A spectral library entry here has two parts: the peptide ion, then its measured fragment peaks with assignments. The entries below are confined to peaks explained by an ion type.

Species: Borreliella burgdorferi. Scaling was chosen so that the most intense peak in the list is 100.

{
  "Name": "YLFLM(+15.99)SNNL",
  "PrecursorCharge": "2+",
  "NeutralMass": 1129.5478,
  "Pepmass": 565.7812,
  "msms": {"86.096": [52, "L/I immonium"],"87.055": [13, "N immonium"],"136.076": [100, "Y immonium"],"228.135": [9, "y(2)-H2O"],"229.119": [14, "y(2)-NH3"],"246.145": [13, "y(2)"],"249.160": [79, "a(2)"],"277.156": [23, "b(2)"],"743.382": [21, "a(6)"],"771.378": [79, "b(6)"],"857.428": [16, "a(7)"],"885.420": [62, "b(7)"],"982.436": [9, "b(8)-NH3"],"999.461": [15, "b(8)"]}
}
Posterior probability: 0.99

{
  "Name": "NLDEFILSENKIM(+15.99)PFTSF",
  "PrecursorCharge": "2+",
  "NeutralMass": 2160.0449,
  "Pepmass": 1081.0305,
  "msms": {"120.081": [32, "F immonium"],"189.087": [28, "int. TS"],"200.139": [81, "a(2)"],"211.108": [18, "b(2)-NH3"],"217.134": [49, "int. PF-CO"],"228.134": [100, "b(2)"],"245.077": [47, "int. DE"],"245.129": [52, "int. PF"],"253.118": [20, "y(2)"],"261.159": [15, "int. FI"],"277.118": [17, "int. EF"],"343.162": [37, "b(3)"],"346.177": [29, "int. PFT"],"392.146": [48, "int. DEF"],"433.208": [16, "int. PFTS"],"455.179": [21, "b(4)-NH3"],"472.205": [73, "b(4)"],"505.230": [25, "int. LDEF"],"580.280": [20, "y(5)-H2O"],"591.279": [18, "a(5)"],"598.288": [65, "y(5)"],"602.249": [16, "b(5)-NH3"],"619.274": [67, "b(5)"],"732.358": [54, "b(6)"],"745.325": [22, "y(6)"],"845.441": [20, "b(7)"],"922.504": [17, "y(8)-CH4SO"],"1229.590": [18, "y(10)"],"1252.622": [33, "y(11)-CH4SO"],"1316.619": [40, "y(11)"],"1365.705": [22, "y(12)-CH4SO"],"1398.722": [24, "b(12)-H2O"],"1416.734": [37, "b(12)"],"1429.700": [27, "y(12)"],"1430.714": [29, "y(12) 13C"],"1499.781": [39, "b(13)-CH4SO"],"1542.782": [20, "y(13)"],"1546.755": [18, "b(13)-NH3"],"1563.769": [42, "b(13)"]}
}
Posterior probability: 0.99

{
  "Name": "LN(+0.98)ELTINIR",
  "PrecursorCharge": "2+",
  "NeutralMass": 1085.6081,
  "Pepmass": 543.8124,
  "msms": {"84.045": [18, "E-H2O immonium"],"86.097": [100, "L/I immonium"],"102.055": [12, "E immonium"],"175.119": [8, "y(1)"],"201.124": [14, "a(2)"],"229.119": [17, "b(2)"],"358.163": [9, "b(3)"],"599.354": [7, "y(5)-NH3"],"616.380": [8, "y(5)"],"729.464": [6, "y(6)"],"841.481": [6, "y(7)-NH3"],"858.507": [8, "y(7)"],"956.508": [7, "y(8)-NH3"],"973.533": [7, "y(8)"]}
}
Posterior probability: 0.99